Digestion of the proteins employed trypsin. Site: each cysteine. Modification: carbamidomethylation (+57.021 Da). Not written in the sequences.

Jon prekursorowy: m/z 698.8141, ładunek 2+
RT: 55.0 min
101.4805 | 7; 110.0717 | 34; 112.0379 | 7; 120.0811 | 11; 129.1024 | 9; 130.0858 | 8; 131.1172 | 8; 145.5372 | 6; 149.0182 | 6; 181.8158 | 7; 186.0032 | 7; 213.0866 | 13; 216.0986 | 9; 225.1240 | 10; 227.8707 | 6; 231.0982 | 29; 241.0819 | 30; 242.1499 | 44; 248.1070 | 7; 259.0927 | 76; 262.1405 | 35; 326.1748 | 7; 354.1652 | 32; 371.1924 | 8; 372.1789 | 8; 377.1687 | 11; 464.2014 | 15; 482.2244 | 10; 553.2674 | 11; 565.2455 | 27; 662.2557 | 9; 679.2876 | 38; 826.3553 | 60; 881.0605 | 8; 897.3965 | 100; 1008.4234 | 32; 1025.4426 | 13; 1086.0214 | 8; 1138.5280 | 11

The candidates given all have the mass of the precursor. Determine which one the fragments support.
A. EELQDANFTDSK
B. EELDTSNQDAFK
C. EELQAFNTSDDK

Answer: C, EELQAFNTSDDK. Matches (b and y ions) = 5 for A, 4 for B and 11 for C.

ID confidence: secure, 99%
Fragment assignments:
ion	m/z
imm F	120.0811
y1-H2O	129.1024
y1-NH3	130.0858
int(NT)	216.0986
a2	231.0982
b2-H2O	241.0819
int(LQ)	242.1499
b2	259.0927
y2	262.1405
b3-H2O	354.1652
int(ELQ)	371.1924
b3	372.1789
y3	377.1687
y4	464.2014
b4-H2O	482.2244
b5-H2O	553.2674
y5	565.2455
y6-NH3	662.2557
y6	679.2876
y7	826.3553
y8	897.3965
y9-NH3	1008.4234
y9	1025.4426
y10	1138.5280